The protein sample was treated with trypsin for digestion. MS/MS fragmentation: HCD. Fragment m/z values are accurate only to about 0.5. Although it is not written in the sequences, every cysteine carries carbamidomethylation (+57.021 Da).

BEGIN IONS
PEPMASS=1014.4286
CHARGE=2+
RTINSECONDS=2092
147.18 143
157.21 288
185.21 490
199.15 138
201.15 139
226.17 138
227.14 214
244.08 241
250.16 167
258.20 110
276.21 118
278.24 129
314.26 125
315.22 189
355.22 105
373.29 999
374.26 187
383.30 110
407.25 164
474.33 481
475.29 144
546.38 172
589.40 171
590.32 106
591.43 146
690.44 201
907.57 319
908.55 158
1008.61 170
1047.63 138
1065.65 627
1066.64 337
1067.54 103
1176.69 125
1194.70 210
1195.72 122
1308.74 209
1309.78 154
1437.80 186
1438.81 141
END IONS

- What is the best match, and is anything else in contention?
  LAENYENEGTGCTDTPEK
Confidence: 99%
Also possible: -

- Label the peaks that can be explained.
  147.18 = y1 +K; 276.21 = y2 +E; 373.29 = y3 +P; 474.33 = y4 +T; 589.40 = y5 +D; 690.44 = y6 +T; 907.57 = y8 +GC; 1008.61 = y9 +T; 1065.65 = y10 +G; 1194.70 = y11 +E; 1308.74 = y12 +N; 1437.80 = y13 +E; 185.21 = b2 +LA; 314.26 = b3 +E; 591.43 = b5 +NY; 258.20 = y2-H2O; 355.22 = y3-H2O; 1047.63 = y10-H2O; 1176.69 = y11-H2O; 157.21 = a2; 374.26 = y3 M+1; 475.29 = y4 M+1; 908.55 = y8 M+1; 1066.64 = y10 M+1; 1195.72 = y11 M+1; 1309.78 = y12 M+1; 1438.81 = y13 M+1

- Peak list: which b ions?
  b2, b3 and b5.

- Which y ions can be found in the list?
  y1, y2, y3, y4, y5, y6, y8, y9, y10, y11, y12 and y13.

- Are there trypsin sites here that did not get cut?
  No site was missed.